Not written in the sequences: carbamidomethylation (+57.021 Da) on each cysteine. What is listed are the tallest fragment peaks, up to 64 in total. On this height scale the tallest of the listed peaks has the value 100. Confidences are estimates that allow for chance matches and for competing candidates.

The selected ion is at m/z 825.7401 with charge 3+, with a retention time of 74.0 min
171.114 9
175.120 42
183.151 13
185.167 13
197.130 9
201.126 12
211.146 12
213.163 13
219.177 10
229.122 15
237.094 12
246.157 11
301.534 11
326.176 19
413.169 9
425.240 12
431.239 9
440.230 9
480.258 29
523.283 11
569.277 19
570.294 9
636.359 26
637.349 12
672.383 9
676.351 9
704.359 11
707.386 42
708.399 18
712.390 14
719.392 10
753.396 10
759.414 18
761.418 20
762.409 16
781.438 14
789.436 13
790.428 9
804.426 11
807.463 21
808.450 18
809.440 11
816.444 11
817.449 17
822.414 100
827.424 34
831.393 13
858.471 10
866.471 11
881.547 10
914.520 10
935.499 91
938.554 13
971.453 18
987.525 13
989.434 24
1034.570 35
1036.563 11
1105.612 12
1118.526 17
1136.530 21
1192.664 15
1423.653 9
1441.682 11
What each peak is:
* 175.120 = y1+
* 246.157 = y2+
* 413.169 = internal-DPAE
* 480.258 = y4+
* 707.386 = y6+
* 822.414 = y7+
* 935.499 = y8+
* 989.434 = b10+
* 1034.570 = y9+
* 1105.612 = y10+
First choice: VGDPAEDFGTFFSAVIDAK(+27.99)SFAR
Certainty: 40%

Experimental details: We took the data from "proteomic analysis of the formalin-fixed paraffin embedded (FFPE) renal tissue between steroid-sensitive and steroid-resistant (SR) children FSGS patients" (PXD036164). The analysed material came from Homo sapiens. Pediatric focal segmental glomerulosclerosis patients were compared by steroid response to find proteins and pathways linked to steroid resistance. Formalin-fixed paraffin-embedded renal biopsies from steroid-sensitive and steroid-resistant patients were profiled by label-free LC-MS/MS proteomics. Digestion of the proteins employed trypsin. Acquisition: HCD on Q Exactive HF.